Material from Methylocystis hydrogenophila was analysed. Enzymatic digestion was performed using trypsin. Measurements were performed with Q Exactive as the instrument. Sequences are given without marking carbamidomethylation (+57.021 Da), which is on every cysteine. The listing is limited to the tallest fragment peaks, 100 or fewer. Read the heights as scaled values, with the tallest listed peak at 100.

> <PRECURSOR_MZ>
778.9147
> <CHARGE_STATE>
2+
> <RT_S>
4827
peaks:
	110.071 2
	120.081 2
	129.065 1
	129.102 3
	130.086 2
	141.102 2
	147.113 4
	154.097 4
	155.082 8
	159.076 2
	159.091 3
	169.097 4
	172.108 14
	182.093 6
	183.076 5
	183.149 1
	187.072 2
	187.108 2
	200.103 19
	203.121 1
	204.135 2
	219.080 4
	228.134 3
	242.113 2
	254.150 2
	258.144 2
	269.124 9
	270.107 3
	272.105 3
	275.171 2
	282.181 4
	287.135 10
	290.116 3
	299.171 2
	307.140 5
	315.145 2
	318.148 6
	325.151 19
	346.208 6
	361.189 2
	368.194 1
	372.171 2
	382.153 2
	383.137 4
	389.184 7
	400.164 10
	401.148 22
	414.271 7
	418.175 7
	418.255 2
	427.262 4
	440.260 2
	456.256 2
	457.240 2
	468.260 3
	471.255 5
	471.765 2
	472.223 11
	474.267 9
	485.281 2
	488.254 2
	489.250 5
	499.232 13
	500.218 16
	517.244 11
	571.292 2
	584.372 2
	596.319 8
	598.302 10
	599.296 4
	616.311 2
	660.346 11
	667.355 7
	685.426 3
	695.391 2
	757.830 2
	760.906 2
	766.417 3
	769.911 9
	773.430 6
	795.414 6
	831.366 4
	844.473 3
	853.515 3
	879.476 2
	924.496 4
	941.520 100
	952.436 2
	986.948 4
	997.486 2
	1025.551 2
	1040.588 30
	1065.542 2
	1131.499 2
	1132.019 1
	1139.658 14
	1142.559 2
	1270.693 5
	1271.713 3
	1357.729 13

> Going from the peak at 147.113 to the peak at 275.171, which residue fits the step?
Gap: 128.058 | Match: glutamine (Q) | Residue mass: 128.059

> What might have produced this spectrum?
QASMVVPALWQAQK
Confidence: 99%

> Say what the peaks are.
129.102 (y(1)-18), 130.086 (y(1)-17), 141.102 (int PA-28), 147.113 (y(1)), 159.076 (int AS), 159.091 (W immonium), 169.097 (int PA), 172.108 (a(2)), 182.093 (b(2)-18), 183.076 (b(2)-17), 200.103 (b(2)), 219.080 (int SM), 258.144 (y(2)-17), 269.124 (b(3)-18), 270.107 (b(3)-17), 272.105 (int ASM-18), 275.171 (y(2)), 282.181 (int PAL), 287.135 (b(3)), 290.116 (int ASM), 315.145 (int WQ), 318.148 (int SMV), 346.208 (y(3)), 389.184 (int ASMV), 400.164 (b(4)-18), 401.148 (b(4)-17), 418.175 (b(4)), 456.256 (y(4)-18), 457.240 (y(4)-17), 468.260 (int PALW), 474.267 (y(4)), 489.250 (a(5)), 499.232 (b(5)-18), 500.218 (b(5)-17), 517.244 (b(5)), 596.319 (int PALWQ), 598.302 (b(6)-18), 616.311 (b(6)), 660.346 (y(5)), 667.355 (int PALWQA), 769.911 (parent-18^2), 773.430 (y(6)), 844.473 (y(7)), 879.476 (b(9)-18), 924.496 (y(8)-17), 941.520 (y(8)), 1040.588 (y(9)), 1139.658 (y(10)), 1270.693 (y(11)), 1357.729 (y(12))

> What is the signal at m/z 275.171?
m/z: 275.171 | Ion: y(2) | Description: the last 2 residues (QK), charge 1+

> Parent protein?
NADH-quinone oxidoreductase subunit NuoE (nuoE, A0ABX6EIK2, Methylocystis rosea), residues 36 to 49.

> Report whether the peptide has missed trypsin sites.
No, none.